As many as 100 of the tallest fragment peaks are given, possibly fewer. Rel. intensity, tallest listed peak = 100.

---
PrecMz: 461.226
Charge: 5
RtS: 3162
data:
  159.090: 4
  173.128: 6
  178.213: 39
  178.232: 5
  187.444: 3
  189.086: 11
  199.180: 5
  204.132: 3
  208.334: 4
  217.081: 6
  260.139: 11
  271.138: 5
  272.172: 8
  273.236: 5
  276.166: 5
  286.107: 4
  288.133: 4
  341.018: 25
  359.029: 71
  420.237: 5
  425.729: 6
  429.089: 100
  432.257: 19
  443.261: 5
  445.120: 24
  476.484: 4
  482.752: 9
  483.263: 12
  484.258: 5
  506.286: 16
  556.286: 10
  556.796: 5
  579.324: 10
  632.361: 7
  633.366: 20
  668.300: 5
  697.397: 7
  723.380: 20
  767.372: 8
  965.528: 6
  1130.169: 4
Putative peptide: LK[GG]NWEEGGYFNTDKPHPR (confidence 90%)
Modified residues: a diglycine remnant of ubiquitin on K2
Formula: C103H148N30O31
Explained intensity: 10%
Backbone bonds with an ion: 5 of 17
Species: Homo sapiens
Precursor neutral mass: 2301.094 Da
Stretches of unproven order: L1-Y9, T12-K14, P15-H16, P17-R18
Peak identities: 159.090: immonium W; 272.172: y2; 425.729: y7 2+; 482.752: y8 2+; 506.286: y4; 556.286: y9 2+

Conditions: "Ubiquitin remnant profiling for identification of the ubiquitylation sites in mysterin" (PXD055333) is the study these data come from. Biological source: Homo sapiens. Experimental condition: strain: HEK293T; material: cells; genotype: mysterin wild type overexpression; extract: K-ε-GG ubiquitin remnant peptide enrichment. Digestion enzyme: trypsin. Measured on Orbitrap Fusion Lumos (HCD).